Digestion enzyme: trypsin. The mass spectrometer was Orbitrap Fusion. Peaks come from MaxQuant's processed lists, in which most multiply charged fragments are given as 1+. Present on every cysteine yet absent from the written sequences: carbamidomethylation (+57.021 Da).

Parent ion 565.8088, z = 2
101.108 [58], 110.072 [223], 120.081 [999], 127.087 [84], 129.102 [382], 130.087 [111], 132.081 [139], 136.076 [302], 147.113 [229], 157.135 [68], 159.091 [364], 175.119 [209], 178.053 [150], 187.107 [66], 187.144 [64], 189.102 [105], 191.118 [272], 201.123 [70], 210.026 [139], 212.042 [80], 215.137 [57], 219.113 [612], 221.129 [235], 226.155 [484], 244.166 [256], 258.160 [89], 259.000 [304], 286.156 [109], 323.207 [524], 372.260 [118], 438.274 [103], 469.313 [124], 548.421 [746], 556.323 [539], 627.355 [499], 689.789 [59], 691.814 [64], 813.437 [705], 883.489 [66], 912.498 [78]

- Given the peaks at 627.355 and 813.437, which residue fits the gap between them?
  A residue mass of 186.079, that of tryptophan (W), matches the observed gap of 186.082.

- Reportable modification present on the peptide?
  Modifications to report: none.

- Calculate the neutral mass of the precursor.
  M = (m/z − 1.00728) × 2 = 1129.603 Da.

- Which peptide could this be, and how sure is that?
  1) FAVWAPNAVR - 0.99

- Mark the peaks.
  175.119: y1
556.323: y5
627.355: y6
813.437: y7
912.498: y8
219.113: b2
191.118: a2
258.160: int. VW-CO
286.156: int. VW
120.081: imm F
159.091: imm W

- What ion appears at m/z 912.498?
  You are looking at y8 at m/z 912.498, which corresponds to the last 8 residues (VWAPNAVR), charge 1+.

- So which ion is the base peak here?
  m/z 120.081 is labelled imm F, which refers to the immonium ion of phenylalanine.

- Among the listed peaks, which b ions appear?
  b2.

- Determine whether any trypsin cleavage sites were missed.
  Zero missed sites.